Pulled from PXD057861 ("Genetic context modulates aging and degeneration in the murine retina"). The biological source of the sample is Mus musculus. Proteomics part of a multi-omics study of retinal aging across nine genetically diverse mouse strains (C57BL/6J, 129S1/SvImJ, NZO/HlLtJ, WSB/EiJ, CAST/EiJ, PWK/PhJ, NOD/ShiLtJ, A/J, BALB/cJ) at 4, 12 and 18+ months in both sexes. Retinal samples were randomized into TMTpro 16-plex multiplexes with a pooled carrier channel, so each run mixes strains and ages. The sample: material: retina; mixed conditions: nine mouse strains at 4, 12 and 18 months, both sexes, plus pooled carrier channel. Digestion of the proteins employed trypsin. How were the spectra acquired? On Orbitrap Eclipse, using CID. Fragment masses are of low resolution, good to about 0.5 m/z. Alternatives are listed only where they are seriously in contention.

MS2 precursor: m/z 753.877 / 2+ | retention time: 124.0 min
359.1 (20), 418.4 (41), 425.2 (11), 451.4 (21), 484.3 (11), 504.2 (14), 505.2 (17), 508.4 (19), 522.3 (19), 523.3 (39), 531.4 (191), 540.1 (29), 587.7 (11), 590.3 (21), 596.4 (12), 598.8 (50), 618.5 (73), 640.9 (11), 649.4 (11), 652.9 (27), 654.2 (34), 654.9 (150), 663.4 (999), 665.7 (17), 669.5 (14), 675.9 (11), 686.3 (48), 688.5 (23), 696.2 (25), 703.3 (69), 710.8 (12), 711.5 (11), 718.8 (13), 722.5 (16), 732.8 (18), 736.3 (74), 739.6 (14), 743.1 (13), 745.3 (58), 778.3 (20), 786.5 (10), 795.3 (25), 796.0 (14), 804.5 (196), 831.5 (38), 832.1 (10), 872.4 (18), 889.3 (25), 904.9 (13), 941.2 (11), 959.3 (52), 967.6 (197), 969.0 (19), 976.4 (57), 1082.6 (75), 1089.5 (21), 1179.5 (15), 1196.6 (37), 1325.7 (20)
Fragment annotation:
- y4, 540.1
- y5, 703.3
- y6, 889.3
- y7, 976.4
- y8, 1089.5
- b1, 418.4
- b2, 531.4
- b3, 618.5
- b4, 804.5
- b5, 967.6
- b6, 1082.6
- b7, 1196.6
- b8, 1325.7
- y4-NH3, 523.3
- y5-NH3, 686.3
- y7-NH3, 959.3
Top hit: [TMTpro]-LISWYDNEY
Confidence: almost certain
Modifications: a TMTpro tag on the N-terminus
Molecular formula: C65[13C]7H100N12[15N]2O21
Share of listed intensity explained: 37%
Residues the ladder does not order: none